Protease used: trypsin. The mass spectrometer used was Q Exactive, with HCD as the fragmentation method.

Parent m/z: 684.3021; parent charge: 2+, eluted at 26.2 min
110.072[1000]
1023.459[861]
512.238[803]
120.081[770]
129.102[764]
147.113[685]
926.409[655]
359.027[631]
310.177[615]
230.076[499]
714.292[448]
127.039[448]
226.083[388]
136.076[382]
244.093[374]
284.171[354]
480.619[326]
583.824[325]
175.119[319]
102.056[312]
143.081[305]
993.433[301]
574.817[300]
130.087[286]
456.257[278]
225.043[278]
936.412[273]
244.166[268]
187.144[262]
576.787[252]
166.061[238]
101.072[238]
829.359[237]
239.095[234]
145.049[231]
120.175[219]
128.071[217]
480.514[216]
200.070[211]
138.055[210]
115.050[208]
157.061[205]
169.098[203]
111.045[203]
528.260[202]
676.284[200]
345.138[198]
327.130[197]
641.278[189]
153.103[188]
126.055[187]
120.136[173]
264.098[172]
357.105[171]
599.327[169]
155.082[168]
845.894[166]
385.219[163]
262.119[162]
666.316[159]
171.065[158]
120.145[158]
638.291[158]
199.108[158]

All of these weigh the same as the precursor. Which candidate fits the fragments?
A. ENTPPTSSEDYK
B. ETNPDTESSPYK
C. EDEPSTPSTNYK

A: ENTPPTSSEDYK. Compare the matched b and y ions: 9 for A, 6 for B and 2 for C.

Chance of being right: 0.99
Fragment assignments: 1023.459: y9; 512.238: y9++; 129.102: y1-H2O; 147.113: y1; 926.409: y8; 310.177: y2; 226.083: b2-H2O; 136.076: immonium Y; 244.093: b2; 102.056: a1; 130.087: y1-NH3; 829.359: y7; 345.138: b3; 327.130: b3-H2O; 641.278: y5